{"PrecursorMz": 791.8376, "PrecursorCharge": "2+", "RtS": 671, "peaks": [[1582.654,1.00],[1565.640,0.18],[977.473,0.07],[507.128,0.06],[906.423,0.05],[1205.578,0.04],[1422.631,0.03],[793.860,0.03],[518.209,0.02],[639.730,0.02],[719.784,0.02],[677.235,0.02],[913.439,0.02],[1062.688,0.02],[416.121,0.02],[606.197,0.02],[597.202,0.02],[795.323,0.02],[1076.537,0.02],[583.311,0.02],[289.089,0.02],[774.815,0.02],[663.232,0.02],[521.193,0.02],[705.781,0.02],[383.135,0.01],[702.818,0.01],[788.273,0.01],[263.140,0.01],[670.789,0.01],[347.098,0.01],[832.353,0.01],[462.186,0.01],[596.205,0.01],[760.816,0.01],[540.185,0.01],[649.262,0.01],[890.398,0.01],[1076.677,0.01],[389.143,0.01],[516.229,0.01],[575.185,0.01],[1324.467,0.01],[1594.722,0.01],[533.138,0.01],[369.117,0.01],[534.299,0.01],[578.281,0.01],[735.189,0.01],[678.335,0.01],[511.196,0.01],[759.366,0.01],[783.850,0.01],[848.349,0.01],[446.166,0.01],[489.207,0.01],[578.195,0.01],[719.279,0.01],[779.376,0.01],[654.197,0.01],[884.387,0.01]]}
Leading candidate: C(cam)GC(cam)EVAEC(cam)KDNIK (highly likely)
PTMs: carbamidomethylation on C1, carbamidomethylation on C3 and carbamidomethylation on C8
Chemical formula: C61H103N19O24S3
Calculated mass: 1581.6585 Da
Precursor mass error: +1.3 ppm
Matched intensity: 61%
Cleavages seen: 5 of 12
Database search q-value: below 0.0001
Protein match: CTCK domain-containing protein (A0A8C9X9N3)
Residues: 79-91
Observed mass: 1581.661 Da
Peaks accounted for:
mz,ion
507.128,b4
596.205,b10-H2O^2+
606.197,b5
677.235,b6
702.818,y12-H2O^2+
788.273,b7-H2O
906.423,y7
977.473,y8
1076.537,y9
1205.578,y10
1422.631,y12
1582.654,p

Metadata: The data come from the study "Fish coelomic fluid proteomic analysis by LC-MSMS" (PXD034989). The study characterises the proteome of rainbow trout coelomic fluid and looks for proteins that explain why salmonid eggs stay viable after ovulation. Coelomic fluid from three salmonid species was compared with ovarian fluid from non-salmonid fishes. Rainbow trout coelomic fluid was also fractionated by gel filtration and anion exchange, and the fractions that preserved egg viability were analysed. The sample was digested using trypsin. Spectra were acquired on timsTOF Pro.